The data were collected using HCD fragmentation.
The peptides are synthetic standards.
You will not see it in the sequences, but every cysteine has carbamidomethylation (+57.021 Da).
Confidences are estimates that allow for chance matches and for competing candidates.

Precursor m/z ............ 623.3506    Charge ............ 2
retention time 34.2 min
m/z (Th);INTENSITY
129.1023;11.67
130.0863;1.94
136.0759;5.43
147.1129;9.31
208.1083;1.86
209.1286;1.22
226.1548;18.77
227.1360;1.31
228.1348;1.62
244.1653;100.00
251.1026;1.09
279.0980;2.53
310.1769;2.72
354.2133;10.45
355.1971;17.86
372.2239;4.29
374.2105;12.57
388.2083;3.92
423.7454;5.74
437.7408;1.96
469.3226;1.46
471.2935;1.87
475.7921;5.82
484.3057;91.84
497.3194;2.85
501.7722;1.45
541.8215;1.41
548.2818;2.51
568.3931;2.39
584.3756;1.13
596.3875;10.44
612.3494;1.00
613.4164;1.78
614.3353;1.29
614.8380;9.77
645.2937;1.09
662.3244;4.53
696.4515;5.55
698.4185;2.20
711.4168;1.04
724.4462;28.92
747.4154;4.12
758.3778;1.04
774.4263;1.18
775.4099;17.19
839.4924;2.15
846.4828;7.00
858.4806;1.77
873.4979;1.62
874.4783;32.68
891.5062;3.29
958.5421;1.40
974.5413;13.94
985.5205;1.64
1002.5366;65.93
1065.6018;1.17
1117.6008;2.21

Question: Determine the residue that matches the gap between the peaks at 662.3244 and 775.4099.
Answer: The separation is 113.0855, consistent with leucine or isoleucine (L/I) at residue mass 113.0841.

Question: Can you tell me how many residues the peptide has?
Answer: 10 residues in total.

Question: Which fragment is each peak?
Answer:
244.1653	y2
484.3057	y8^2
1002.5366	b8
874.4783	b7
226.1548	y2-18
355.1971	y3-17
775.4099	b6
974.5413	a8
129.1023	y1-18
354.2133	y3-18
614.8380	precursor-17^2
147.1129	y1
846.4828	a7
475.7921	y8-17^2
136.0759	Y immonium
662.3244	b5
372.2239	y3
747.4154	a6
388.2083	b6^2
497.3194	internal-LRNI
279.0980	b2
548.2818	b4
698.4185	y6
437.7408	b7^2
130.0863	y1-17
471.2935	y4
228.1348	internal-NI
501.7722	b8^2
541.8215	y9^2
227.1360	y2-17
1065.6018	y9-17
584.3756	y5
645.2937	b5-17
251.1026	a2
758.3778	b6-17

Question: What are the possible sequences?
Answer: YDLRNIVQPK
Match probability: 0.99

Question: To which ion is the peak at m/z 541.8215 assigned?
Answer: The signal at m/z 541.8215 is annotated y9^2: the last 9 residues (DLRNIVQPK), charge 2+.

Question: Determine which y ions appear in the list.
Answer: y1, y2, y3, y4, y5, y6, y8 and y9.